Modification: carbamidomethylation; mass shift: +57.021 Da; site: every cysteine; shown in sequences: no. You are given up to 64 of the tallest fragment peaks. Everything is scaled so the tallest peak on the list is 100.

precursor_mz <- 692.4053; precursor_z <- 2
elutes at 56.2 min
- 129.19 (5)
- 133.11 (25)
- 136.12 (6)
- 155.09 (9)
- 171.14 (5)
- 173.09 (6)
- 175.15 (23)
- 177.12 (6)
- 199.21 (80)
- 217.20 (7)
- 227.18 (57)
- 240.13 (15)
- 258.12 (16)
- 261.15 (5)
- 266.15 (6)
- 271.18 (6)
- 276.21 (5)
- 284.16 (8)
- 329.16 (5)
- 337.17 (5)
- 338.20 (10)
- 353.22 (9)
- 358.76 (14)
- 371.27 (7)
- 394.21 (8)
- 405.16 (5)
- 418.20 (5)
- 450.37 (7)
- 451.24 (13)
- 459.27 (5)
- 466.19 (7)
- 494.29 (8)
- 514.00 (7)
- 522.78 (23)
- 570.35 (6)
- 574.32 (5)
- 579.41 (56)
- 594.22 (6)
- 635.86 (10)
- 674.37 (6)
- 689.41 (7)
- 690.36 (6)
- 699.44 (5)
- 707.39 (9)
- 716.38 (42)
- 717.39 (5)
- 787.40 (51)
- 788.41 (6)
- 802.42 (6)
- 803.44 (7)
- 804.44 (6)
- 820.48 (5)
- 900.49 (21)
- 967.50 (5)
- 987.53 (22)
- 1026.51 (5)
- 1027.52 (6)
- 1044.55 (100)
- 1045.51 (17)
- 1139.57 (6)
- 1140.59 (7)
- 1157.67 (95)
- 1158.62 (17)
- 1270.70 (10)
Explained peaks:
175.15  y1
338.20  y2
451.24  y3
716.38  y5
787.40  y6
900.49  y7
987.53  y8
494.29  y8++
1044.55  y9
522.78  y9++
1157.67  y10
1270.70  y11
635.86  y11++
227.18  b2
699.44  y5-NH3
1026.51  y9-H2O
1027.52  y9-NH3
1139.57  y10-H2O
1140.59  y10-NH3
199.21  a2
579.41  y4 or y10++
136.12  imm Y
717.39  y5 iso1
788.41  y6 iso1
1045.51  y9 iso1
1158.62  y10 iso1
Proposed sequence: ILLGSLAHQIYR (confidence 0.99)
Backbone bonds with an ion: 10 of 11 | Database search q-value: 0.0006 | From protein: 3-hydroxyisobutyrate dehydrogenase, mitochondrial (HIBADH, P31937) | Protein positions: 300-311 | Organism: Homo sapiens | Neutral mass: 1382.796 Da | Termini: one end was not made by the enzyme | Order taken from the database: H8-Q9

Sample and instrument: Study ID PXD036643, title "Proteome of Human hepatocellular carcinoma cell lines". Organism: Homo sapiens. Cells lysed in T-PER with sonication, FASP trypsin digestion, high-pH reversed-phase tip fractionation into six fractions; nanoLC C18 80-min gradient on Orbitrap Fusion Lumos, DDA with HCD and ion-trap MS2. Experimental condition: run type: fraction series; strain: HCCLM3; material: cultured cells; health: hepatocellular carcinoma; medium: DMEM with 10% fetal bovine serum; extract: whole-cell lysate tryptic peptides, high-pH reversed-phase fractionated; fraction: 1. Digest: trypsin. The experiment used HCD for fragmentation. Fragment m/z values are accurate only to about 0.5.